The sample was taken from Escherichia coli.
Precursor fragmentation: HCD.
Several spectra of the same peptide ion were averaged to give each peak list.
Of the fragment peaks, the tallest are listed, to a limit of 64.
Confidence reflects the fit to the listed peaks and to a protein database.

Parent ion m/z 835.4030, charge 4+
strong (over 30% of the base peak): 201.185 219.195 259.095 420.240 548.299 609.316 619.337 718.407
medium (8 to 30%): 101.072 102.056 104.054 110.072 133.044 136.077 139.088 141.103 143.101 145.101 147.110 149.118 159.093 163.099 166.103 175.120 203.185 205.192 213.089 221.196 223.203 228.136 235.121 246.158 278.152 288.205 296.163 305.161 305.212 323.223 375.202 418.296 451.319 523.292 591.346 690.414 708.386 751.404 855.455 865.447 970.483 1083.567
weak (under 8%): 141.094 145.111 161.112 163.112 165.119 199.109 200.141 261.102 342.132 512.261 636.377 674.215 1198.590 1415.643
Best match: (+304.21)-DQAVPPTINLDNPDEGC(+57.02)DLDFVPHEAR
Reliability: 0.99
Mods: an iTRAQ 8-plex tag on the N-terminus and carbamidomethylation on C17; Bonds covered: 15 of 26
Identified fragments:
175.12,y(1)
246.16,y(2)
375.20,y(3)
512.26,y(4)
609.32,y(5)
305.16,y(5)²⁺
708.39,y(6)
855.46,y(7)
970.48,y(8)
1083.57,y(9)
1198.59,y(10)
1415.64,y(12)
420.24,b(1)
548.30,b(2)
619.34,b(3)
718.41,b(4)
591.35,a(3)
690.41,a(4)
199.11,internal-PT
200.14,internal-IN-CO
213.09,internal-PD
228.14,internal-IN
235.12,internal-PH
278.15,internal-PPT-H2O
296.16,internal-PPT
342.13,internal-PDE
523.29,internal-PPTIN
636.38,internal-PPTINL
674.22,internal-PDEGC(+57.02)D
101.07,immonium Q
102.06,immonium E
110.07,immonium H
133.04,immonium C(cam)
305.21,intact tag